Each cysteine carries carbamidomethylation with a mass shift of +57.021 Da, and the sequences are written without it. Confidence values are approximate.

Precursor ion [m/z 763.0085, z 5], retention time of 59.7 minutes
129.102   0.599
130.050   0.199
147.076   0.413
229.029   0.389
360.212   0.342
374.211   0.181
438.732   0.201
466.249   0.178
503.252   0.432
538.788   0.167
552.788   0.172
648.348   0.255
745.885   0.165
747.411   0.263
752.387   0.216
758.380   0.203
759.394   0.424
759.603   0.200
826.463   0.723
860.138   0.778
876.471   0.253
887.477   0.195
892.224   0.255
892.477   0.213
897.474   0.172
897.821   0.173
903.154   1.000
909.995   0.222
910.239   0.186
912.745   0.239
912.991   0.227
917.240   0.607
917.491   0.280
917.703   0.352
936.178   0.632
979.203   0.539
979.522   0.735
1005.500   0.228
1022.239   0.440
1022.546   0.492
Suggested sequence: KRSFEVEEVETPNSTPPRRVQTPLLRATVASSTQ
Chance of being right: 60%
Assigned peaks: 147.076 [y1]; 826.463 [y23³⁺]; 860.138 [y24³⁺]; 903.154 [y25³⁺]; 936.178 [y26³⁺]; 979.203 [y27³⁺]; 648.348 [b5]; 747.411 [b6]; 374.211 [b6²⁺]; 438.732 [b7²⁺]; 1005.500 [b8]; 503.252 [b8²⁺]; 552.788 [b9²⁺]; 130.050 [y1-NH3]; 759.603 [p-NH3⁵⁺]

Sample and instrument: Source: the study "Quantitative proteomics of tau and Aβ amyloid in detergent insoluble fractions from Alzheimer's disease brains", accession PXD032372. The biological material was derived from Homo sapiens. The sample: material: frontal cortex; clinical group: Alzheimer's disease. Peptides were generated by digestion with Lys-N. Precursors were fragmented using HCD; instrument: Orbitrap Eclipse.